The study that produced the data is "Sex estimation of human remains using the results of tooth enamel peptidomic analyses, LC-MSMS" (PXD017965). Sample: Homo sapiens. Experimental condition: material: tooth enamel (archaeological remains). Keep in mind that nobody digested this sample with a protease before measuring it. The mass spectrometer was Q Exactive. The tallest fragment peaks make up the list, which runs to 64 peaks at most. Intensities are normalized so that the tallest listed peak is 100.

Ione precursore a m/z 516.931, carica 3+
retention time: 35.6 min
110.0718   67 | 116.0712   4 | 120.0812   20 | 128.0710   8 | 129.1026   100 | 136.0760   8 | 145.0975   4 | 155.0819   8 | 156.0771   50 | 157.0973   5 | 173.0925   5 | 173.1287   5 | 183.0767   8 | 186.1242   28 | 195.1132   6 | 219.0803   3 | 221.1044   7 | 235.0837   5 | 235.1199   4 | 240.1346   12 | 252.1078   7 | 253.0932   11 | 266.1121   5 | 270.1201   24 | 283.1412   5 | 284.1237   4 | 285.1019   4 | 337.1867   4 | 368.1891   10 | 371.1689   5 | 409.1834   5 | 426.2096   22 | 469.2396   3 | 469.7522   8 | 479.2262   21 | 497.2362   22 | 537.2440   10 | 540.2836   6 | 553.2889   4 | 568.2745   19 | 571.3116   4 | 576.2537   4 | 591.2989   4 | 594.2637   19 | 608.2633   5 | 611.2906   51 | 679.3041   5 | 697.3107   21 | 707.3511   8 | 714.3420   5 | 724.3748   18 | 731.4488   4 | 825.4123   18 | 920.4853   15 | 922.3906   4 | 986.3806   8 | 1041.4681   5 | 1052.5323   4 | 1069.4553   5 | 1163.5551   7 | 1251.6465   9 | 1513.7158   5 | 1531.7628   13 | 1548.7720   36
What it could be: {"(pyro)-QAGKEAEKLGQGVNH": "secure, 99%"}
PTMs: cyclisation to pyroglutamate on the N-terminus
Elemental formula: C65H105N21O23
Theoretical neutral mass: 1547.7692 Da
Bond coverage: 10 of 14
Protein: Suprabasin (SBSN, Q6UWP8)
Position in protein: 486-500
Taxon: Homo sapiens
Measured neutral mass: 1547.771 Da
Residues whose order the peaks leave open: Q1-A2, G3-K4, G10-Q11, G12-V13
Interpreted peaks:
* 156.0771 = y1
* 270.1201 = y2
* 426.2096 = y4
* 611.2906 = y6
* 724.3748 = y7
* 591.2989 = y11(2+)
* 183.0767 = b2
* 368.1891 = b4
* 497.2362 = b5
* 568.2745 = b6
* 697.3107 = b7
* 825.4123 = b8
* 469.7522 = b9(2+)
* 252.1078 = y2-H2O
* 253.0932 = y2-NH3
* 409.1834 = y4-NH3
* 537.2440 = y5-NH3
* 594.2637 = y6-NH3
* 707.3511 = y7-NH3
* 479.2262 = b5-H2O
* 679.3041 = b7-H2O
* 920.4853 = b9-H2O
* 553.2889 = b11-H2O(2+)
* 155.0819 = a2
* 469.2396 = a5
* 1548.7720 = p
* 129.1026 = int(GV-CO)
* 157.0973 = int(GV)
* 186.1242 = int(GK)
* 110.0718 = immonium H